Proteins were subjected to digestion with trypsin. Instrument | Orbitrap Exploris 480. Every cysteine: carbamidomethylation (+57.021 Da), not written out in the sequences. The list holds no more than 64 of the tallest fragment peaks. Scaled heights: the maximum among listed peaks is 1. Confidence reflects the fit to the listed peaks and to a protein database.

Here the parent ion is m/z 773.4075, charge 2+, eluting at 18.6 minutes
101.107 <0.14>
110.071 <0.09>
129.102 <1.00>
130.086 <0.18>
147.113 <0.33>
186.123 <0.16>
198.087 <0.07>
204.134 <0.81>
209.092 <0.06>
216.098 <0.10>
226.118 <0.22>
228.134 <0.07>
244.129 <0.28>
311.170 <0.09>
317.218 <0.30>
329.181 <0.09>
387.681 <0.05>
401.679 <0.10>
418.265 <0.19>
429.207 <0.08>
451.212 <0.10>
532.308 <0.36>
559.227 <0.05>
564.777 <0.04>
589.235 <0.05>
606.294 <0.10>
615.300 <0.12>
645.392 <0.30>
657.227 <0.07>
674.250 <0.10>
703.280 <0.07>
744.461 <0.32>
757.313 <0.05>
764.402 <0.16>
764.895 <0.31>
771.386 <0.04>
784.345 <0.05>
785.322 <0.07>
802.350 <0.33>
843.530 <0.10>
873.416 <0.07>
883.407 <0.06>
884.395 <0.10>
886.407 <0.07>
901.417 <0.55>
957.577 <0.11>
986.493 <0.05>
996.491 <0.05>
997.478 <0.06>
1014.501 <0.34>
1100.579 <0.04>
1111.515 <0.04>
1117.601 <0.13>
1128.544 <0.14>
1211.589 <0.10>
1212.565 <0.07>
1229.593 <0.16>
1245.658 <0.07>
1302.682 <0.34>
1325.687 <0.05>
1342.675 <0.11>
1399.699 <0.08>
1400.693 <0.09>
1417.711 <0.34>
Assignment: KN(deam)GGACNVVINTLGK
Posterior probability: 99%
Also possible: none
Mods: deamidation on N2
Calculated monoisotopic mass: 1544.7981 Da
Cleavages seen: 13 of 14
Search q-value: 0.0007
Fragment ions:
101.107 <0.14> = a1
110.071 <0.09> = unknown
129.102 <1.00> = y1-18
130.086 <0.18> = y1-17
147.113 <0.33> = y1
186.123 <0.16> = y2-18
198.087 <0.07> = internal NT-18
204.134 <0.81> = y2
209.092 <0.06> = unknown
216.098 <0.10> = internal NT
226.118 <0.22> = b2-18
228.134 <0.07> = internal IN
244.129 <0.28> = b2
311.170 <0.09> = internal INT-18
317.218 <0.30> = y3
329.181 <0.09> = internal INT
387.681 <0.05> = unknown
401.679 <0.10> = b8^2
418.265 <0.19> = y4
429.207 <0.08> = b5
451.212 <0.10> = b9^2
532.308 <0.36> = y5
559.227 <0.05> = unknown
564.777 <0.04> = b11^2
589.235 <0.05> = b6
606.294 <0.10> = b12-18^2
615.300 <0.12> = b12^2
645.392 <0.30> = y6
657.227 <0.07> = unknown
674.250 <0.10> = unknown
703.280 <0.07> = b7
744.461 <0.32> = y7
757.313 <0.05> = unknown
764.402 <0.16> = prec-18^2
764.895 <0.31> = prec-17^2
771.386 <0.04> = unknown
784.345 <0.05> = b8-18
785.322 <0.07> = b8-17
802.350 <0.33> = b8
843.530 <0.10> = y8
873.416 <0.07> = unknown
883.407 <0.06> = b9-18
884.395 <0.10> = b9-17
886.407 <0.07> = unknown
901.417 <0.55> = b9
957.577 <0.11> = y9
986.493 <0.05> = unknown
996.491 <0.05> = b10-18
997.478 <0.06> = b10-17
1014.501 <0.34> = b10
1100.579 <0.04> = y10-17
1111.515 <0.04> = b11-17
1117.601 <0.13> = y10
1128.544 <0.14> = b11
1211.589 <0.10> = b12-18
1212.565 <0.07> = b12-17
1229.593 <0.16> = b12
1245.658 <0.07> = y12
1302.682 <0.34> = y13
1325.687 <0.05> = unknown
1342.675 <0.11> = b13
1399.699 <0.08> = b14
1400.693 <0.09> = y14-17
1417.711 <0.34> = y14